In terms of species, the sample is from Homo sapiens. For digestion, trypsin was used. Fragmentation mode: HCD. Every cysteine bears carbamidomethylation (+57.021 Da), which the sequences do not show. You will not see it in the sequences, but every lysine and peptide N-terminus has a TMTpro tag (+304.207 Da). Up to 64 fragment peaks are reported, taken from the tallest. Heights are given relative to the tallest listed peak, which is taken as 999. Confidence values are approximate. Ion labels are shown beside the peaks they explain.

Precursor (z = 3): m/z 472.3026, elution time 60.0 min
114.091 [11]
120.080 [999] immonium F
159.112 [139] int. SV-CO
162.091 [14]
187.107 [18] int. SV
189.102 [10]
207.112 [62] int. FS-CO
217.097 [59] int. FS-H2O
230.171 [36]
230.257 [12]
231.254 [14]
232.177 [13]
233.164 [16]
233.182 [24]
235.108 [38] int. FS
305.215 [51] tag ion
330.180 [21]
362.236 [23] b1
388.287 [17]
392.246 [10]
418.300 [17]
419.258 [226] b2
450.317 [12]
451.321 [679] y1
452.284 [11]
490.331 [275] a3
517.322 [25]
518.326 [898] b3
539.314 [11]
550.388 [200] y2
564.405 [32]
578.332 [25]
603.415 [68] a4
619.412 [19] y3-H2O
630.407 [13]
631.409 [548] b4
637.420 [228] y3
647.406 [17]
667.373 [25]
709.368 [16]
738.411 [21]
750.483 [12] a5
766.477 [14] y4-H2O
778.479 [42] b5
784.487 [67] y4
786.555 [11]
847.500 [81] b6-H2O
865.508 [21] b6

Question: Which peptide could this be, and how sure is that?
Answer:
- GGVIFSVK	99%

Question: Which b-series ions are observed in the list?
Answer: b1, b2, b3, b4, b5 and b6.

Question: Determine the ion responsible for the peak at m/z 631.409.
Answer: m/z 631.409 is assigned as b4, that is, the first 4 residues (GGVI), charge 1+.

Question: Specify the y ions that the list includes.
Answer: y1, y2, y3 and y4.

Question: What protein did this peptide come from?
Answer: ESF1 homolog (ESF1, Q9H501), residues 376 to 383.